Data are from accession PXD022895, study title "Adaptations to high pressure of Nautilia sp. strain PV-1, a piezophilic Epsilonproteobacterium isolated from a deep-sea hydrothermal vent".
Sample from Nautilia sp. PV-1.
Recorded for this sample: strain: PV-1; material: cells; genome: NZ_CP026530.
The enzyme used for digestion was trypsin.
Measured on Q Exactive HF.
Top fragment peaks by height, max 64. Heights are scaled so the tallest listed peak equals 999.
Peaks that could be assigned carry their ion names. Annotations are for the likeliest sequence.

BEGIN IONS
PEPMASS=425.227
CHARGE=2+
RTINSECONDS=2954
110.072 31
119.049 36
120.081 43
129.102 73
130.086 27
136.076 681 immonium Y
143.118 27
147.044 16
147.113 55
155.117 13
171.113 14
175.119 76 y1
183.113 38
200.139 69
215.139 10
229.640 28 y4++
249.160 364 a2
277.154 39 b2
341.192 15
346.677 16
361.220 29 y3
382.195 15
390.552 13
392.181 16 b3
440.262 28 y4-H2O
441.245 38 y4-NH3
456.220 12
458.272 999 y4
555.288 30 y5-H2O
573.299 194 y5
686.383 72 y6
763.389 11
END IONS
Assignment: YLDPSVR
Est. probability: 99%
Other possibilities: none
Molecular formula: C38H60N10O12; Share of listed intensity explained: 83%; Cleavages seen: 5 of 6; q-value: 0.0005; From protein: Large ribosomal subunit assembly factor BipA (typA, B9L646); Location: 588-594; Observed mass: 848.439 Da